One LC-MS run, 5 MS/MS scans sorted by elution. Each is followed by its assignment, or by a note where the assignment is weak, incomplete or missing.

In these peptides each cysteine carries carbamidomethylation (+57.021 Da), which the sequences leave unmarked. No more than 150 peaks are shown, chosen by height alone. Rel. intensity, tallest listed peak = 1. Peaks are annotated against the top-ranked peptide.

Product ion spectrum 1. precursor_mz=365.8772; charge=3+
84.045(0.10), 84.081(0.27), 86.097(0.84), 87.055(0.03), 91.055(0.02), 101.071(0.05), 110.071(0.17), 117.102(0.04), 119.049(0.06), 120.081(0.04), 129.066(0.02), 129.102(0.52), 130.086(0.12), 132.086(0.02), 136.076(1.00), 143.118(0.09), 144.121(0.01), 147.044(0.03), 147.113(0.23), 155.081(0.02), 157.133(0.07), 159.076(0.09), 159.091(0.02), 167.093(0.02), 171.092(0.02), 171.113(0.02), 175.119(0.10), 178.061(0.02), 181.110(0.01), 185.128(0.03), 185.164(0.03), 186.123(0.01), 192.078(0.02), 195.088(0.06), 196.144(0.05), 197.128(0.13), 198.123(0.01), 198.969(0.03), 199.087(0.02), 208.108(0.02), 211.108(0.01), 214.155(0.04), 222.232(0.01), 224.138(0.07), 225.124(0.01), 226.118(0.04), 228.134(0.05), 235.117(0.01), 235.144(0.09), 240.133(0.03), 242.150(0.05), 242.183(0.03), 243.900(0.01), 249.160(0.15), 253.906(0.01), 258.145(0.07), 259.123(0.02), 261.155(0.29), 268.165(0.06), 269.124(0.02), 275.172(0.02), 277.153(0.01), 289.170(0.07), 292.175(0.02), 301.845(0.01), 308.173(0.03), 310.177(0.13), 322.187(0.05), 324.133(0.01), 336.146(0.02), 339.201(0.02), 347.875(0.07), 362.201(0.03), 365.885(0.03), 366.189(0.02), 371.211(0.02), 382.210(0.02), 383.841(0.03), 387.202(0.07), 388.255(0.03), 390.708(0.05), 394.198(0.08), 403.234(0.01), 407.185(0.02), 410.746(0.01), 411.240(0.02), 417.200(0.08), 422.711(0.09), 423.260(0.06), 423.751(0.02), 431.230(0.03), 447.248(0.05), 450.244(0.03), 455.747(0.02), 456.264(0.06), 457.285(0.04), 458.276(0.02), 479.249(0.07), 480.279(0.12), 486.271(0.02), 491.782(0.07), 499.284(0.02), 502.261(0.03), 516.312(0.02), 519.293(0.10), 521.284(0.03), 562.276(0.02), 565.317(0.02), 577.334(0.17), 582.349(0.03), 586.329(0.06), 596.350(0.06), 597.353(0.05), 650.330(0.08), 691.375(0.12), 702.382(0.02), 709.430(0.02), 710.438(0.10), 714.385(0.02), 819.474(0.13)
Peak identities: nothing assigned
Best hit: none found
Measured neutral mass: 1094.610 Da

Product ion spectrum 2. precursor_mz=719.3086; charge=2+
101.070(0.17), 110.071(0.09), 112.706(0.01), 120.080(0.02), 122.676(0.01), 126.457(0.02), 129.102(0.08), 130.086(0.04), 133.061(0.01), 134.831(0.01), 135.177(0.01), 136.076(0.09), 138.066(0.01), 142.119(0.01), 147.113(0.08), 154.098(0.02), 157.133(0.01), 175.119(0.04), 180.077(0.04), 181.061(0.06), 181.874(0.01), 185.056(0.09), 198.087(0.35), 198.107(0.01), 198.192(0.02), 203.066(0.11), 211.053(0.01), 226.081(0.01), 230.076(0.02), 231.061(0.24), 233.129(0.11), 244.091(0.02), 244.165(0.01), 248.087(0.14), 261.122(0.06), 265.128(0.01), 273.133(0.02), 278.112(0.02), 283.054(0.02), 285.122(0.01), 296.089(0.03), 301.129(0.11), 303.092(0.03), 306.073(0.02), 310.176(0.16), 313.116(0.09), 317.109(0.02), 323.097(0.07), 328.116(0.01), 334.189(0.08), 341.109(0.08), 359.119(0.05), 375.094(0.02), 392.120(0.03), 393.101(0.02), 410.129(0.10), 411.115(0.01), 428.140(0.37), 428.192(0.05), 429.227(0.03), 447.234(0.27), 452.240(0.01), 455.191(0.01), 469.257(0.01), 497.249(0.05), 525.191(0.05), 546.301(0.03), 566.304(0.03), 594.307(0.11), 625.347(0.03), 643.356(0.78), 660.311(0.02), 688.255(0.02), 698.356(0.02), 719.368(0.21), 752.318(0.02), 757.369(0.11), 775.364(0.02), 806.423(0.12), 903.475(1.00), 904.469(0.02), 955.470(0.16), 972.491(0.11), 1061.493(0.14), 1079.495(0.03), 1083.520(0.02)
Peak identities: nothing assigned
Best hit: unidentified
Measured neutral mass: 1436.603 Da

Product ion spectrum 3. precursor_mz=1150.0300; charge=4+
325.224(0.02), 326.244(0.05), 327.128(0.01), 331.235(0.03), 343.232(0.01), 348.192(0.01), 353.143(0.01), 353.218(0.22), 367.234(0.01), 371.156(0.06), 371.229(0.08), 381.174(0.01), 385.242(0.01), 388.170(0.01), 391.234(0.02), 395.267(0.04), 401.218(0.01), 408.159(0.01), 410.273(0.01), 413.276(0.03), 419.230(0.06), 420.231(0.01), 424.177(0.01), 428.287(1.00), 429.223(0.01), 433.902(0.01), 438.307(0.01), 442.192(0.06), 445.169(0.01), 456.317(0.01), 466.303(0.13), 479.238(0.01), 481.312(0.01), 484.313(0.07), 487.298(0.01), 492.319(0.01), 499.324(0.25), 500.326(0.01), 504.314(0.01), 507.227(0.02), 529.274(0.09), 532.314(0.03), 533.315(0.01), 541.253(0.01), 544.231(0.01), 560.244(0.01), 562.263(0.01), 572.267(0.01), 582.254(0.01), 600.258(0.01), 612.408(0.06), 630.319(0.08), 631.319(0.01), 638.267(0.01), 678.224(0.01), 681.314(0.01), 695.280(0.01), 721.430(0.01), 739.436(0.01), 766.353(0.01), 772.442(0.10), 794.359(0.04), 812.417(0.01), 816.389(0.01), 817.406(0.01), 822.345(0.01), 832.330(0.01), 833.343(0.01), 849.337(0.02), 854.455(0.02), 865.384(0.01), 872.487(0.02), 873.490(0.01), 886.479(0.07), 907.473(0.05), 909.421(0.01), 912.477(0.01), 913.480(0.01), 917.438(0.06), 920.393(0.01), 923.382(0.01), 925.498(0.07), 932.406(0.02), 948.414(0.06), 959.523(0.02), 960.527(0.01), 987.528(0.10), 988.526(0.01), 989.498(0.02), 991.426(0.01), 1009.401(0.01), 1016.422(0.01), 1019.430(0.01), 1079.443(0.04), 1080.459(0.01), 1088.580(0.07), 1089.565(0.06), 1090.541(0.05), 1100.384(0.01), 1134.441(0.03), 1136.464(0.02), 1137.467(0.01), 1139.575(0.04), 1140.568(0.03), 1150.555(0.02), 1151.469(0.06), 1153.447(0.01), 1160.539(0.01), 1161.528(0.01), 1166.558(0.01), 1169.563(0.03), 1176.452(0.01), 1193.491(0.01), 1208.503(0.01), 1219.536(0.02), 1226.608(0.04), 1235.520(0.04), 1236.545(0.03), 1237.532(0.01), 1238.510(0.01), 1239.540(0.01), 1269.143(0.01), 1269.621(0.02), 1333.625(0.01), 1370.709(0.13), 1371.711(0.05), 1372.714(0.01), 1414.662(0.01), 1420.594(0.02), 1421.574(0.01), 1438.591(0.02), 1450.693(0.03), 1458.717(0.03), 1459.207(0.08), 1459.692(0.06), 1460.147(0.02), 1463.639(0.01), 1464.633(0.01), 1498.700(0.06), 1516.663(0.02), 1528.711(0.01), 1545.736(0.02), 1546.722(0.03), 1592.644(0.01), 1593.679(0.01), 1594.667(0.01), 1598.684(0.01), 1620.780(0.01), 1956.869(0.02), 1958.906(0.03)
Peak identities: nothing assigned
Best hit: unknown
Measured neutral mass: 4596.091 Da

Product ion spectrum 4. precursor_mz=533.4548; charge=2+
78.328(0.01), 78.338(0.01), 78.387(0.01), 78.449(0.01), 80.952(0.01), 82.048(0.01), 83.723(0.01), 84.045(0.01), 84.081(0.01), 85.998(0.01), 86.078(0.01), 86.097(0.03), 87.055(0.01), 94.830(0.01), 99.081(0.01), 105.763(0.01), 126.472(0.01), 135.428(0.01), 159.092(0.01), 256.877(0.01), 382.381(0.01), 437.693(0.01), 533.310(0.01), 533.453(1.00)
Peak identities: nothing assigned
Best hit: unassigned
Measured neutral mass: 1064.895 Da

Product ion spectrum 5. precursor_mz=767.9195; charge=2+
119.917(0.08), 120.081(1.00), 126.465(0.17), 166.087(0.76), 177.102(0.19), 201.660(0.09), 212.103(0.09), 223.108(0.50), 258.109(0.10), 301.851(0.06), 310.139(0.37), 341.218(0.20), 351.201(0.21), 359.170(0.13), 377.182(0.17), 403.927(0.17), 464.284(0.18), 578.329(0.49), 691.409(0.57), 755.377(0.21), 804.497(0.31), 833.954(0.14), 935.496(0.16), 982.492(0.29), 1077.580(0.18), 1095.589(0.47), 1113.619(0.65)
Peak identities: nothing assigned
Best hit: no reliable match
Measured neutral mass: 1533.824 Da

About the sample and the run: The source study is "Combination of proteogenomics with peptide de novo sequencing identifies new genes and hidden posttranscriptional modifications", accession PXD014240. Organism of origin: Sordaria macrospora. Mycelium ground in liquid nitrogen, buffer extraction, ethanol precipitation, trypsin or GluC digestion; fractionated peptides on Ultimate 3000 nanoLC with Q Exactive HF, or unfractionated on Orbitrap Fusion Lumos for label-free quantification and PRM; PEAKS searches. The peptides result from digestion with trypsin.